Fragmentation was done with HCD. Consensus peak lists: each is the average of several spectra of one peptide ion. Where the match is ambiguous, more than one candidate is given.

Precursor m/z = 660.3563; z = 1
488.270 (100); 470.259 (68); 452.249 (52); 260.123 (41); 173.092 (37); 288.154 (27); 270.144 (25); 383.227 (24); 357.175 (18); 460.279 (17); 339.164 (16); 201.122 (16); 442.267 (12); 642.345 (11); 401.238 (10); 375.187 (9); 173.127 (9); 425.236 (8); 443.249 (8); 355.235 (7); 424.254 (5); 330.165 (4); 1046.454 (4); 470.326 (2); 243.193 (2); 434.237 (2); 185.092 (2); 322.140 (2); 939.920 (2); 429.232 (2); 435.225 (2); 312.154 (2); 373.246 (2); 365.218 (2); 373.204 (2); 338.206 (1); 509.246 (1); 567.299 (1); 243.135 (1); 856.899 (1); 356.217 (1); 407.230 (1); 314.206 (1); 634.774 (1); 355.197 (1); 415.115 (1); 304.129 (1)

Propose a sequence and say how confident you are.
SLSLSPG (99%)

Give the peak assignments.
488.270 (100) [b5]; 470.259 (68) [b5-18]; 452.249 (52) [?]; 260.123 (41) [y3]; 173.092 (37) [y2]; 288.154 (27) [b3]; 270.144 (25) [?]; 383.227 (24) [b4-18]; 357.175 (18) [?]; 460.279 (17) [a5]; 339.164 (16) [?]; 201.122 (16) [b2]; 442.267 (12) [?]; 642.345 (11) [precursor-18]; 401.238 (10) [b4]; 375.187 (9) [?]; 173.127 (9) [a2]; 425.236 (8) [?]; 443.249 (8) [?]; 355.235 (7) [?]; 424.254 (5) [?]; 330.165 (4) [?]; 1046.454 (4) [?]; 470.326 (2) [?]; 243.193 (2) [?]; 434.237 (2) [?]; 185.092 (2) [internal-SP]; 322.140 (2) [?]; 939.920 (2) [?]; 429.232 (2) [?]; 435.225 (2) [?]; 312.154 (2) [?]; 373.246 (2) [a4]; 365.218 (2) [?]; 373.204 (2) [y4]; 338.206 (1) [?]; 509.246 (1) [?]; 567.299 (1) [?]; 243.135 (1) [?]; 856.899 (1) [?]; 356.217 (1) [?]; 407.230 (1) [?]; 314.206 (1) [internal-LSL]; 634.774 (1) [?]; 355.197 (1) [y4-18]; 415.115 (1) [?]; 304.129 (1) [?]

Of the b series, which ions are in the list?
b2, b3, b4 and b5.